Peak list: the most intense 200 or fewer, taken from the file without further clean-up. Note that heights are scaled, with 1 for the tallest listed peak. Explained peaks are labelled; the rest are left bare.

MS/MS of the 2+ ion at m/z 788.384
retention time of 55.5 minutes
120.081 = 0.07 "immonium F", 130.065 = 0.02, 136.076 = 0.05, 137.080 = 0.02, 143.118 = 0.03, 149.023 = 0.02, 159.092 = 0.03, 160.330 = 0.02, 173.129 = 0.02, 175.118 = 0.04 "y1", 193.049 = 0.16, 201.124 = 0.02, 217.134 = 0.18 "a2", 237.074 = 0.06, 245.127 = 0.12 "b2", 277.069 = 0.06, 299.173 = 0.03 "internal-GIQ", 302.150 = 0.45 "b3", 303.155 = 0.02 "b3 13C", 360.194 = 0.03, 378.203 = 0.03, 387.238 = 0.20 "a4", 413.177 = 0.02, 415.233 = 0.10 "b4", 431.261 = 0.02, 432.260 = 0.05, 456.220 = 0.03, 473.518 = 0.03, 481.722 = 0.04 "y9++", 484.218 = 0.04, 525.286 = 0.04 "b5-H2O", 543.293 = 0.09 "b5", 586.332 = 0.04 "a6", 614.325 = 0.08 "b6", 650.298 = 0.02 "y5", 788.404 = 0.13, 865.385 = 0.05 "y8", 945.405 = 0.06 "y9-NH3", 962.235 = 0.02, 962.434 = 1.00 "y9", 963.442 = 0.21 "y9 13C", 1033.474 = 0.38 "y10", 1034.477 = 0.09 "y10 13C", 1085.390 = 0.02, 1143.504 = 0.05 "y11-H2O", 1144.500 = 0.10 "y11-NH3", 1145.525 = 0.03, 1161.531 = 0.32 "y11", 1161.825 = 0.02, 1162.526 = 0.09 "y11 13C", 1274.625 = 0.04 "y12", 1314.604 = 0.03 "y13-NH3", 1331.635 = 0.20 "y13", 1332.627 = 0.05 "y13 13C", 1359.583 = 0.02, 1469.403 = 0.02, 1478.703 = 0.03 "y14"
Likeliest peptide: PFGIQAPGGTSQMER (high)
Mods: none
Formula: C67H106N20O22S
Monoisotopic mass: 1574.7511 Da
Explained intensity: 80%
Protein match: Synaptopodin (SYNPO, Q8N3V7)
Protein positions: 486-500
Taxon: Homo sapiens
Order not fixed by the main ion series: G8-T10, S11-E14

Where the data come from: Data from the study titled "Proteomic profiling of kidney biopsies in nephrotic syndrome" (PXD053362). The sample was obtained from Homo sapiens. Sample details: material: laser-microdissected kidney biopsy tissue (FFPE); clinical group: idiopathic nephrotic syndrome. Enzyme used for proteolysis: trypsin. MS/MS on Orbitrap Exploris 480, fragmentation by HCD.